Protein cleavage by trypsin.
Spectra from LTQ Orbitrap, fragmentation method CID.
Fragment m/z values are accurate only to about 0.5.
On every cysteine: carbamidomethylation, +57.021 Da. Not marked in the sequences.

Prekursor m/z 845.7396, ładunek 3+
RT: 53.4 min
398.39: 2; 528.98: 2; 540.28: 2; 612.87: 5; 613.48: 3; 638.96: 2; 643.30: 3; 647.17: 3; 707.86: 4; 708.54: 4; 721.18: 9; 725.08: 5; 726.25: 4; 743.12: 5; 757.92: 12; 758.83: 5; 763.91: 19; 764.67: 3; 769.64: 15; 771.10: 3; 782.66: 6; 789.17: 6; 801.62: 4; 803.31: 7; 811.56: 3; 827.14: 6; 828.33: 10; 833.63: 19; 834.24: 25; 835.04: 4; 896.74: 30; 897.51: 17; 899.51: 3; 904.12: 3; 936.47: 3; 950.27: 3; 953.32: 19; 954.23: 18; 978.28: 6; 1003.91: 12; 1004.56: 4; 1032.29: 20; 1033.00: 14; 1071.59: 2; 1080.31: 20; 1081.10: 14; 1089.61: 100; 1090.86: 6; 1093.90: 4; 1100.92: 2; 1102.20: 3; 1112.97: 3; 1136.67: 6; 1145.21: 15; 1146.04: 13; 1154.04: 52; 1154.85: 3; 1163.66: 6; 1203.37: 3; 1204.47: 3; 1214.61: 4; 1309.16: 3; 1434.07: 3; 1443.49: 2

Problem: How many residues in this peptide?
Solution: 22 residues in total.

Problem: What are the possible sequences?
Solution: {"DLENGTLTEETAQEIVDHFVM[Oxidation]K": "99%"}

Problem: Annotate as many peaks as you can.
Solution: 540.28: y4 | 1004.56: y8 | 896.74: y15^2 | 953.32: y16^2 | 1003.91: y17^2 | 1032.29: y18^2 | 1089.61: y19^2 | 1154.04: y20^2 | 1145.21: y20-18^2 | 763.91: y20-18^3

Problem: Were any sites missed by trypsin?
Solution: No.

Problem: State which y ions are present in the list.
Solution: y4, y8, y15, y16, y17, y18, y19 and y20.

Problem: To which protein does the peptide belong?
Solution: Formate acetyltransferase (C8U37_10827, A0A2T5IKY9), residues 279 to 300.